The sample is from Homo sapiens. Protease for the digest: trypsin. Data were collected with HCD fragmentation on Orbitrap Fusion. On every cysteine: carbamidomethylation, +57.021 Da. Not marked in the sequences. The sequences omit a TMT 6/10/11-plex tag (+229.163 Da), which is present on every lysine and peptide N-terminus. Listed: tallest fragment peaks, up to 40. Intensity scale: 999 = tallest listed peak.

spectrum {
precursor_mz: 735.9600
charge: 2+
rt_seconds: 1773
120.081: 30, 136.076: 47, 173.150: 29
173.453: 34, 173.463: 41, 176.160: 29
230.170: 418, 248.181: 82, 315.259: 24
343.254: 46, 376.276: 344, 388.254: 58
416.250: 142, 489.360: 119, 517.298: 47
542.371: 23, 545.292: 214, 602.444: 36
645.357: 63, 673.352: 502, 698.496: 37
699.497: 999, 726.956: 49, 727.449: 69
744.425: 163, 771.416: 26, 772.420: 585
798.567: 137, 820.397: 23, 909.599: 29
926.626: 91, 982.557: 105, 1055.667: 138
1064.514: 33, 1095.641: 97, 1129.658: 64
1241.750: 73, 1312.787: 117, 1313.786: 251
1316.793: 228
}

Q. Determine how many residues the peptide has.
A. Residue count: 8.

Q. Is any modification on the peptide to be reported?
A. Modifications to report: none.

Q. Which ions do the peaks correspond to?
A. 376.276 -> y1 +K, 489.360 -> y2 +I, 602.444 -> y3 +L, 699.497 -> y4 +P, 798.567 -> y5 +V, 926.626 -> y6 +Q, 1055.667 -> y7 +E, 416.250 -> b1 +W, 545.292 -> b2 +E, 673.352 -> b3 +Q, 772.420 -> b4 +V, 982.557 -> b6 +PL, 1095.641 -> b7 +I, 909.599 -> y6-NH3, 388.254 -> a1, 517.298 -> a2, 645.357 -> a3, 744.425 -> a4, 726.956 -> precursor-H2O++, 727.449 -> precursor-NH3++, 230.170 -> intact tag

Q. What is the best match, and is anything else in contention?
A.
- WEQVPLIK (confident, 99%)

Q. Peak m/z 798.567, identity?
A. Peak at m/z 798.567, assigned y5: the last 5 residues (VPLIK), charge 1+.

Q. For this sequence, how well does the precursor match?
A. Calculated m/z: 735.9579; error: +2.9 ppm.

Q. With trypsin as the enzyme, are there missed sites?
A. None present.